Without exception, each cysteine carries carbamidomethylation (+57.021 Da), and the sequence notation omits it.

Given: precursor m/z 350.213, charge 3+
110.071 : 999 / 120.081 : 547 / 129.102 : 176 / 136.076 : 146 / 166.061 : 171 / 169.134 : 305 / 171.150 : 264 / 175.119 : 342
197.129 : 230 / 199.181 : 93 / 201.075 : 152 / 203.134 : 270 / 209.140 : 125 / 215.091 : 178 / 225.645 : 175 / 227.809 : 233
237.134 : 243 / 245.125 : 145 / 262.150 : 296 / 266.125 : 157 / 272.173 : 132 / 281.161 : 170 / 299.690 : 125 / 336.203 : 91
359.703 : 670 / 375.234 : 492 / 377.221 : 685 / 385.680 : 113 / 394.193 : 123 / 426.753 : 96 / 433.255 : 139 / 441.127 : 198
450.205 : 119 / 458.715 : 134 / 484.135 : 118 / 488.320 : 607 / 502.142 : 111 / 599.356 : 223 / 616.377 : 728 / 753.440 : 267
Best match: PVVHQLLSR
Posterior probability: 0.99
Could also be: none close
Modified residues: none; Elemental formula: C47H81N15O12; Matched intensity: 61%; Backbone bonds with an ion: 7 of 8; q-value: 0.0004; Protein match: Glycylpeptide N-tetradecanoyltransferase 1 (Nmt1, O70310); Location: 347-355; Taxon: Mus musculus; Observed mass: 1047.617 Da
Annotation:
| m/z | ion |
|---|---|
| 110.071 | immonium H |
| 169.134 | a2 |
| 175.119 | y1 |
| 197.129 | b2 |
| 209.140 | int VH-CO |
| 237.134 | int VH |
| 245.125 | y2-NH3 |
| 262.150 | y2 |
| 266.125 | int HQ |
| 281.161 | b5²⁺ |
| 299.690 | y5-H2O²⁺ |
| 336.203 | int VVH |
| 375.234 | y3 |
| 377.221 | y6²⁺ |
| 426.753 | y7²⁺ |
| 433.255 | b4 |
| 488.320 | y4 |
| 599.356 | y5-NH3 |
| 616.377 | y5 |
| 753.440 | y6 |

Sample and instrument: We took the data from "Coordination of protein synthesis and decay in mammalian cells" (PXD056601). The biological source of the sample is Mus musculus. The protease used was trypsin. The measurements used Orbitrap Exploris 480 as the mass spectrometer and HCD for fragmentation.